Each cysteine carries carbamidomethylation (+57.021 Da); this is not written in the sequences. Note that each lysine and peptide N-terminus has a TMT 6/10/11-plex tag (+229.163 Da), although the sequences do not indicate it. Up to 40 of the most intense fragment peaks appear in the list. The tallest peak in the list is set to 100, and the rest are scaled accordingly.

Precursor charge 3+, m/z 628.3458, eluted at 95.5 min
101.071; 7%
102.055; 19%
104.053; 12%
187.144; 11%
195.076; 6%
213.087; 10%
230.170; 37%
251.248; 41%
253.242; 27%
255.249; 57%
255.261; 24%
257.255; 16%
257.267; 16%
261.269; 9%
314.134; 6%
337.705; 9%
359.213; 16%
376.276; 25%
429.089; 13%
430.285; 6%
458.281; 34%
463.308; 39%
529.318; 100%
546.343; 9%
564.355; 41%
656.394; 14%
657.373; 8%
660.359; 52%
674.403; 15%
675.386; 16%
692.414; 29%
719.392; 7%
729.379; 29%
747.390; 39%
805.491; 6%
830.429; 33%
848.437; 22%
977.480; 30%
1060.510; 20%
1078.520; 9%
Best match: EVAMSTETIQTSK
Conf.: high, 99%
Lower-ranked matches: none close
PTMs: only the fixed ones
Chemical formula: C74[13C]8H141N17[15N]2O28S
Theoretical neutral mass: 1882.0123 Da
Backbone bonds with an ion: 12 of 12
Neutral mass: 1882.016 Da
Explained peaks: 101.07 imm. Q, 102.06 imm. E, 104.05 imm. M, 230.17 intact tag, 337.71 y4-18^2, 359.21 b1, 376.28 y1, 430.29 a2, 458.28 b2, 463.31 y2, 529.32 b3, 546.34 y3-18, 564.36 y3, 660.36 b4, 674.40 y4-18, 675.39 y4-17, 692.41 y4, 719.39 a5, 729.38 b5-18, 747.39 b5, 805.49 y5, 830.43 b6-18, 848.44 b6, 977.48 b7, 1060.51 b8-18, 1078.52 b8

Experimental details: The sample is from Cyprinodon variegatus. Recorded for this sample: run type: fraction series; material: liver; sex: male; TMT mix: 5 ethinyl estradiol 100 ng/L pools and 5 solvent control (DMSO) pools; time: 7 days exposure. Enzyme: trypsin. Mass spectrometer used: LTQ Orbitrap Elite.